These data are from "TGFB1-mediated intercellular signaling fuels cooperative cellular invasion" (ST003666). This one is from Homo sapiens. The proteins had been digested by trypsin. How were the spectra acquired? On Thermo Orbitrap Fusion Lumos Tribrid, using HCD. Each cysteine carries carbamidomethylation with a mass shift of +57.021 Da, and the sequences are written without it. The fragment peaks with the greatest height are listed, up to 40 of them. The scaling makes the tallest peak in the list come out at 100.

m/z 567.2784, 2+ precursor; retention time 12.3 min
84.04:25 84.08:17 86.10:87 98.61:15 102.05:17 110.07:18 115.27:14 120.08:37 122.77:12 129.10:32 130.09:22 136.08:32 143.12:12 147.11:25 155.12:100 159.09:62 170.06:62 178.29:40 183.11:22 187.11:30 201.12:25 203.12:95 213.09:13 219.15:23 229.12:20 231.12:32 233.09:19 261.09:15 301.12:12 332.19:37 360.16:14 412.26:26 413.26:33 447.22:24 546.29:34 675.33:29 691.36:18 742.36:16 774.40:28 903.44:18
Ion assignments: 147.11: y1 +K | 332.19: y3 +GQ | 447.22: y4 +D | 546.29: y5 +V | 675.33: y6 +E | 774.40: y7 +V | 903.44: y8 +E | 231.12: b2 +VM | 360.16: b3 +E | 129.10: y1-H2O | 130.09: y1-NH3 | 203.12: a2 | 301.12: int. DGQ | 84.04: E-H2O immonium | 84.08: K-NH3 immonium | 102.05: E immonium
Peptide matches: {"VMEVEVDGQK": 0.99}
Chemical formula: C47H80N12O18S
Intensity explained: 38%
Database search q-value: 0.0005
Termini: one end was not made by the enzyme